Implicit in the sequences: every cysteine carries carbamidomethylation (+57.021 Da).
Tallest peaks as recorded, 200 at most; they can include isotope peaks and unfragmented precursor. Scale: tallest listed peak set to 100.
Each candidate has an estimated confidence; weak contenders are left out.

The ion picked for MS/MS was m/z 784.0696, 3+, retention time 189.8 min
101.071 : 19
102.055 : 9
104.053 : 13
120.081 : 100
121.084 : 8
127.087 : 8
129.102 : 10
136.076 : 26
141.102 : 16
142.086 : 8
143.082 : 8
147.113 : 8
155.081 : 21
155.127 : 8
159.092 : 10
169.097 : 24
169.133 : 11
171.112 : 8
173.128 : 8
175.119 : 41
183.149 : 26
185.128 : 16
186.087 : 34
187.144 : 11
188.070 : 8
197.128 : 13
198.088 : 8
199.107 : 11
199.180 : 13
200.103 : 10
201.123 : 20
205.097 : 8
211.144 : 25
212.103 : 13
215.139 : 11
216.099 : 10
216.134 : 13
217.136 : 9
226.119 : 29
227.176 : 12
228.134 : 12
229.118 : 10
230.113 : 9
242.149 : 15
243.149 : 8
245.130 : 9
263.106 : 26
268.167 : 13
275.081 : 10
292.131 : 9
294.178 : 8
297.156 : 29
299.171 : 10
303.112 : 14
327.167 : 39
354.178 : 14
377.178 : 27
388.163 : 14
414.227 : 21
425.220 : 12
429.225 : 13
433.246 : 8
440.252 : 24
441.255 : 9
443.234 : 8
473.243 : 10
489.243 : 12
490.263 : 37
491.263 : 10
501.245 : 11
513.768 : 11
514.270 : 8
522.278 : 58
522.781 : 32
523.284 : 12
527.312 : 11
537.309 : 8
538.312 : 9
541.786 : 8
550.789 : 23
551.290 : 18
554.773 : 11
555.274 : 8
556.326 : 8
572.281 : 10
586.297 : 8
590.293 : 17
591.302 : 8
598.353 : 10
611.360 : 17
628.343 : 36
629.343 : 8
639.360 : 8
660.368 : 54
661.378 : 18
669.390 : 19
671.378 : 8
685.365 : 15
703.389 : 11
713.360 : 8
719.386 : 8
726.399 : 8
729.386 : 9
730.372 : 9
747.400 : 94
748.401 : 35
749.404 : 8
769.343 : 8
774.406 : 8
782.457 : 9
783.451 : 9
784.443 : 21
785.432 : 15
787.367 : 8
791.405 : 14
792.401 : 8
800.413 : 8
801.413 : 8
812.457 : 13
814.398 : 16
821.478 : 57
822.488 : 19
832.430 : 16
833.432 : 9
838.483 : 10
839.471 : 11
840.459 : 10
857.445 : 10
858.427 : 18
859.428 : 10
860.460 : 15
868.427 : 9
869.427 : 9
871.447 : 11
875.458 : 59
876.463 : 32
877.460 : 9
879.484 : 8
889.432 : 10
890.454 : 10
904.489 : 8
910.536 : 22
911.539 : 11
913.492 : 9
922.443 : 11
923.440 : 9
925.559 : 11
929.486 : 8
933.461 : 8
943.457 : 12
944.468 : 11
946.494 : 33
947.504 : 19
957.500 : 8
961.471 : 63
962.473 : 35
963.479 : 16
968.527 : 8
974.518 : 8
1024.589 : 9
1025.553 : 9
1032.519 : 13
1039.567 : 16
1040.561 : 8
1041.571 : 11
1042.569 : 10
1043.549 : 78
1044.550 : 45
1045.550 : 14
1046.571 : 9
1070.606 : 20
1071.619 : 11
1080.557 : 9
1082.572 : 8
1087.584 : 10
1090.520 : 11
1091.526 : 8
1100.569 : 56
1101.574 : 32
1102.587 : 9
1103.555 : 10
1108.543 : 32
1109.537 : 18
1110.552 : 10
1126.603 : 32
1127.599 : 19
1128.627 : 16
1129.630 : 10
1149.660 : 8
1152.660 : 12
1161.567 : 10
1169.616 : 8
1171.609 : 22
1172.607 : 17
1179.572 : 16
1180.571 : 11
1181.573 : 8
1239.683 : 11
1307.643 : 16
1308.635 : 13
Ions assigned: 175.119 y1 +R; 377.178 y3 +SD; 490.263 y4 +L; 660.368 y6 +GI; 747.400 y7 +S; 875.458 y8 +Q; 946.494 y9 +A; 1043.549 y10 +P; 522.278 y10^2; 1100.569 y11 +G; 550.789 y11^2; 1171.609 y12 +A; 245.130 b2 +FP; 703.389 b6; 832.430 b7 +E; 961.471 b8 +E; 1108.543 b9 +F; 1179.572 b10 +A; 1307.643 b12 +AG; 729.386 y7-18; 730.372 y7-17; 857.445 y8-18; 858.427 y8-17; 429.225 y8-18^2; 513.768 y10-17^2; 541.786 y11-18^2; 943.457 b8-18; 1090.520 b9-18; 1161.567 b10-18; 127.087 internal-GP-28; 141.102 internal-PA-28; 143.082 internal-AA; 155.081 internal-GP; 169.097 internal-PA; 171.112 internal-GI; 173.128 internal-LS-28; 183.149 internal-PL-28; 187.144 internal-TI-28; 197.128 internal-TI-18; 198.088 internal-QS-18; 199.180 internal-IL-28; 200.103 internal-AQ; 201.123 internal-LS; 211.144 internal-PL; 215.139 internal-TI; 216.099 internal-QS; 226.119 internal-AGP; 227.176 internal-IL; 297.156 internal-PAQ; 354.178 internal-GPAQ; 443.234 internal-PLMT; 101.071 imm(Q); 102.055 imm(E); 104.053 imm(M); 120.081 imm(F); 121.084 imm(F)+i; 491.263 y4+i; 514.270 y10-17^2+i; 522.781 y10^2+i; 523.284 y10^2+2i; 551.290 y11^2+i; 661.378 y6+i; 748.401 y7+i; 749.404 y7+2i; 833.432 b7+i; 859.428 y8-17+i; 876.463 y8+i; 877.460 y8+2i; 944.468 b8-18+i; 947.504 y9+i; 962.473 b8+i; 963.479 b8+2i; 1044.550 y10+i; 1045.550 y10+2i; 1091.526 b9-18+i; 1101.574 y11+i; 1102.587 y11+2i; 1109.537 b9+i; 1172.607 y12+i; 1180.571 b10+i; 1181.573 b10+2i
Call: FPLMTIEEFAAGPAQSGILSDR
Probability: 90%
Modifications: none
Chemical formula: C105H164N26O33S
Calculated monoisotopic mass: 2349.1675 Da
Bond coverage: 15 of 21
From protein: BTB/POZ domain-containing protein 1 (BTBD1, Q9H0C5)
Protein's organism: Homo sapiens

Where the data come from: The specimen is from Homo sapiens. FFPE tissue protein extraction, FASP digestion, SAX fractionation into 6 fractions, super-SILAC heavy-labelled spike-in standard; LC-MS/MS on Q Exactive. The sample: material: prostate tissue, FFPE radical prostatectomy; extract: whole cell protein extract, FASP digest; method: super-SILAC spike-in, SAX fractionation, Q Exactive. The protease here was trypsin. Ion dissociation was performed by HCD.